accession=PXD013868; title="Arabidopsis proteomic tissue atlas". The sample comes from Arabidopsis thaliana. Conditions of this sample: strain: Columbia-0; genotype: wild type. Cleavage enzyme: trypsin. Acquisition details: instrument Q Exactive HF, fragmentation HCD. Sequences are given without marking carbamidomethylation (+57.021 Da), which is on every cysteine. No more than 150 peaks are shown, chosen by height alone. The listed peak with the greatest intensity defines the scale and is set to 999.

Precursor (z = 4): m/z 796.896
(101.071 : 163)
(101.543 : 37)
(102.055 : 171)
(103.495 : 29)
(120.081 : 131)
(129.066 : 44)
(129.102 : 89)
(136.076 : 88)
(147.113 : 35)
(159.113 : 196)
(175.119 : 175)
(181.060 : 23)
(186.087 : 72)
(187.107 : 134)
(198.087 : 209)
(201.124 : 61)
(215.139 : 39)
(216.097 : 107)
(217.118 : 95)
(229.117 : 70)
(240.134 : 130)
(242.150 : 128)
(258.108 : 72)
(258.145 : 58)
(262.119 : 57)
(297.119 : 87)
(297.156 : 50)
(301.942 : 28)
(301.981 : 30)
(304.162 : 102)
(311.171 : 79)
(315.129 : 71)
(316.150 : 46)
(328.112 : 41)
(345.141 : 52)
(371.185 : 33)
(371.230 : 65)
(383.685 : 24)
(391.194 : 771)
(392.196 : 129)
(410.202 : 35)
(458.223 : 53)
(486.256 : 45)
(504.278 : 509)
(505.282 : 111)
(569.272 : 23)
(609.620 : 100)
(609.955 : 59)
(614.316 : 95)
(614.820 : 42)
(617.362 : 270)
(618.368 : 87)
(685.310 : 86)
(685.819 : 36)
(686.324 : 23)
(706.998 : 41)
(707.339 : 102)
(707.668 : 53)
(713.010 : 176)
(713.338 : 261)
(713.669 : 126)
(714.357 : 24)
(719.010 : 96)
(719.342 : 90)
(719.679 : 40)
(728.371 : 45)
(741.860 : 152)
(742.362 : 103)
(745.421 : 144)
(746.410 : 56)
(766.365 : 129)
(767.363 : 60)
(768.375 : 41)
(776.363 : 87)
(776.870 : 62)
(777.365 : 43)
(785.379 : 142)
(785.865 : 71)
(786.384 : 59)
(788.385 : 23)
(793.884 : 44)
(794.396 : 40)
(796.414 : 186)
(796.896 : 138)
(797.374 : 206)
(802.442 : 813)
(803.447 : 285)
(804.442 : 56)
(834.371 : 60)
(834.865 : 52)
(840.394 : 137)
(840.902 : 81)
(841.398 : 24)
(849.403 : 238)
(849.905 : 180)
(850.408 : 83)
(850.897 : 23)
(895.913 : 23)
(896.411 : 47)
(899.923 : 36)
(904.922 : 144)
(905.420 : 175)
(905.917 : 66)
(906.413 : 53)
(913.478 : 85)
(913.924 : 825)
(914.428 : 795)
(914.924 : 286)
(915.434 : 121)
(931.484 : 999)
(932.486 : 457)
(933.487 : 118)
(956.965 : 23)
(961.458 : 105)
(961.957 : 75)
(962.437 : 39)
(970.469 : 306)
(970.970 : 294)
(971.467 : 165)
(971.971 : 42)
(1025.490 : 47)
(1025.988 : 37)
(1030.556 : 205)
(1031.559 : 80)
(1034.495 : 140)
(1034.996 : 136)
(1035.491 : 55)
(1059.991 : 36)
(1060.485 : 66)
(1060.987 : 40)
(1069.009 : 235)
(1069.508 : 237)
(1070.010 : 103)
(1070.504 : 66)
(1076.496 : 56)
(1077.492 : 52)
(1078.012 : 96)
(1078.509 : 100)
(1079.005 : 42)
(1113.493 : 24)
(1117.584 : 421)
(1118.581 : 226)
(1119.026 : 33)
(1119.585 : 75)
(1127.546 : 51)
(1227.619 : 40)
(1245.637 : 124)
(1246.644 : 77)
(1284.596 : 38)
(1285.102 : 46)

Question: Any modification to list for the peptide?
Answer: No, there is none to report.

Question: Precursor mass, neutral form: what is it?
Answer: 3183.555 Da; that is (m/z − 1.00728) times 4.

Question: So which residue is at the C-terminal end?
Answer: R (arginine).

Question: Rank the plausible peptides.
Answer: EKIDEVNSSHTELSQELQSVEGQLISER
How sure: 0.99
Close rivals: none in contention

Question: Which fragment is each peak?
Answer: 101.071 [imm. Q], 102.055 [a1], 159.113 [internal SV-CO], 175.119 [y1], 186.087 [internal GQ], 187.107 [internal SV], 198.087 [internal SQ-H2O], 201.124 [internal LS], 216.097 [internal SQ], 229.117 [internal ID], 240.134 [b2-H2O], 242.150 [internal LQ], 258.108 [internal QE], 258.145 [b2], 297.119 [internal EGQ-H2O], 304.162 [y2], 315.129 [internal EGQ], 316.150 [internal SVE], 345.141 [internal SQE], 371.230 [b3], 391.194 [y3], 392.196 [y3 iso1], 458.223 [b8²⁺], 486.256 [b4], 504.278 [y4], 505.282 [y4 iso1], 609.620 [b16³⁺], 609.955 [b16³⁺ iso1], 614.316 [y11-H2O²⁺], 614.820 [y11-H2O²⁺ iso1], 617.362 [y5], 618.368 [y5 iso1], 685.310 [b12²⁺], 719.010 [b19³⁺], 719.342 [b19³⁺ iso1], 719.679 [b19³⁺ iso2], 728.371 [y19³⁺], 741.860 [b13²⁺], 742.362 [b13²⁺ iso1], 745.421 [y6], 776.363 [b14-H2O²⁺], 776.870 [b14-H2O²⁺ iso1], 777.365 [b14-H2O²⁺ iso2], 785.379 [b14²⁺], 796.896 [p⁴⁺], 802.442 [y7], 803.447 [y7 iso1], 840.394 [b15-H2O²⁺], 840.902 [b15-H2O²⁺ iso1], 841.398 [b15-H2O²⁺ iso2], 849.403 [b15²⁺], 849.905 [b15²⁺ iso1], 850.408 [b15²⁺ iso2], 904.922 [b16-H2O²⁺], 905.420 [b16-H2O²⁺ iso1], 905.917 [b16-H2O²⁺ iso2], 906.413 [b16-H2O²⁺ iso3], 913.478 [y8-H2O], 913.924 [b16²⁺], 914.428 [b16²⁺ iso1], 914.924 [b16²⁺ iso2], 931.484 [y8], 932.486 [y8 iso1], 933.487 [y8 iso2], 961.458 [b17-H2O²⁺], 961.957 [b17-H2O²⁺ iso1], 970.469 [b17²⁺], 970.970 [b17²⁺ iso1], 971.467 [b17²⁺ iso2], 971.971 [b17²⁺ iso3], 1025.490 [b18-H2O²⁺], 1025.988 [b18-H2O²⁺ iso1], 1030.556 [y9], 1031.559 [y9 iso1], 1034.495 [b18²⁺], 1034.996 [b18²⁺ iso1], 1035.491 [b18²⁺ iso2], 1069.009 [b19-H2O²⁺], 1069.508 [b19-H2O²⁺ iso1], 1070.010 [b19-H2O²⁺ iso2], 1070.504 [b19-H2O²⁺ iso3], 1078.012 [b19²⁺], 1078.509 [b19²⁺ iso1], 1079.005 [b19²⁺ iso2], 1117.584 [y10], 1118.581 [y10 iso1], 1119.026 [b20-NH3²⁺], 1119.585 [y10 iso2], 1127.546 [b20²⁺], 1245.637 [y11], 1246.644 [y11 iso1], 1284.596 [b23²⁺], 1285.102 [b23²⁺ iso1]

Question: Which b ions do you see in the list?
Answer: b2, b3, b4, b8, b12, b13, b14, b15, b16, b17, b18, b19, b20 and b23.

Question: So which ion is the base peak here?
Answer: m/z 931.484 represents y8, namely the last 8 residues (EGQLISER), charge 1+.